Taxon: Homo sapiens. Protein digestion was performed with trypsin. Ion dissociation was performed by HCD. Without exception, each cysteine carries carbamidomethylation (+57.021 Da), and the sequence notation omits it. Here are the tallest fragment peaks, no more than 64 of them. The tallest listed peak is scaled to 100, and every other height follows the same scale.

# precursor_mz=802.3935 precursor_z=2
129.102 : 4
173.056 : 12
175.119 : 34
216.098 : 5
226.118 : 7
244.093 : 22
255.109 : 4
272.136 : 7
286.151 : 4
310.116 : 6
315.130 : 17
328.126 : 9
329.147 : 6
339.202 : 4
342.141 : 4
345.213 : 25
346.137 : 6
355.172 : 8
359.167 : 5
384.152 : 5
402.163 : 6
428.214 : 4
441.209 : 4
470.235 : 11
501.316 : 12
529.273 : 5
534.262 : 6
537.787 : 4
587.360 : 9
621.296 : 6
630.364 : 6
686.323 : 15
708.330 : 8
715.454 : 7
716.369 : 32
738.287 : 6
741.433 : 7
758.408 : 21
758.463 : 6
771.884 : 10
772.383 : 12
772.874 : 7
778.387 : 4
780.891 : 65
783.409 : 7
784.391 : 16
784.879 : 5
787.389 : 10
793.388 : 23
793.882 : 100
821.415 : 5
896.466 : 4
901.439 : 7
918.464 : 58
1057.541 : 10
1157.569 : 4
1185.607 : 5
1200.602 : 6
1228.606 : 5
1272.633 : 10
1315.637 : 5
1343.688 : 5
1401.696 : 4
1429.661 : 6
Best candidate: (carb)-EAASQRPLSSSASNR
Assignment confidence: 99%
Chemical formula: C62H106N24O26
Monoisotopic mass: 1602.7710 Da
Precursor error: +0.9 ppm
Observed mass: 1602.772 Da
Fragment annotation:
  173.056 b1
  175.119 y1
  216.098 a2
  244.093 b2
  272.136 y2-NH3
  315.130 b3
  359.167 y3-NH3
  384.152 b4-H2O
  402.163 b4
  529.273 y10-NH3++
  534.262 y5
  537.787 y10++
  621.296 y6
  686.323 b6
  708.330 y7
  716.369 y14++
  793.388 precursor-H2O++
  793.882 precursor-NH3++
  821.415 y8
  896.466 b8
  901.439 y9-NH3
  918.464 y9
  1057.541 y10-NH3
  1185.607 y11-NH3
  1272.633 y12-NH3
  1315.637 b13
  1429.661 b14